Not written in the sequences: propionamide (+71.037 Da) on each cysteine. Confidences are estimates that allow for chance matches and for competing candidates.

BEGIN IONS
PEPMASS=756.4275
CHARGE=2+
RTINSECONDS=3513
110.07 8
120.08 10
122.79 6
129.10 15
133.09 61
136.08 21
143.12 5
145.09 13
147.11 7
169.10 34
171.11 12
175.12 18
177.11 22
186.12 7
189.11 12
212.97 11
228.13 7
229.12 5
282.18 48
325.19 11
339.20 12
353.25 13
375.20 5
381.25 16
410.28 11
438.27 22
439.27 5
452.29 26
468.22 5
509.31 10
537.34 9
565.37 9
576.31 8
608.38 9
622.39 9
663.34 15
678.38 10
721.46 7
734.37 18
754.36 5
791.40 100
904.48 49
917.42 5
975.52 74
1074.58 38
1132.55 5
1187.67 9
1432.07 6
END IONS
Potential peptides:
1) GVPALVALGASSQSVR (99%)
PTMs: none
Intensity explained: 68%
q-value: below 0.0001
Taxon: Bos taurus
Measured neutral mass: 1510.840 Da
Annotated peaks: 129.10 = a2 | 143.12 = internal VA-CO | 169.10 = internal PA | 171.11 = internal VA | 175.12 = y1 | 282.18 = internal PAL | 325.19 = b4 | 381.25 = internal VPAL | 410.28 = a5 | 438.27 = b5 | 452.29 = internal PALVA | 537.34 = b6 | 565.37 = internal PALVAL | 576.31 = y5 | 608.38 = b7 | 663.34 = y6 | 678.38 = y14++ | 721.46 = b8 | 734.37 = y7 | 791.40 = y8 | 904.48 = y9 | 975.52 = y10 | 1074.58 = y11 | 1187.67 = y12

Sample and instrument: Sample from Bos taurus. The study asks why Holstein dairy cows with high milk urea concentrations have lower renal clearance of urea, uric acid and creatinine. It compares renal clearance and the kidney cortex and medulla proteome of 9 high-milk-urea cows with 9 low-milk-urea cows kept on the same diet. Recorded for this sample: strain: German Holstein; material: kidney cortex and medulla; medium: total mixed ration, 15% crude protein. Peptides were generated by digestion with trypsin. Recorded on Q Exactive HF.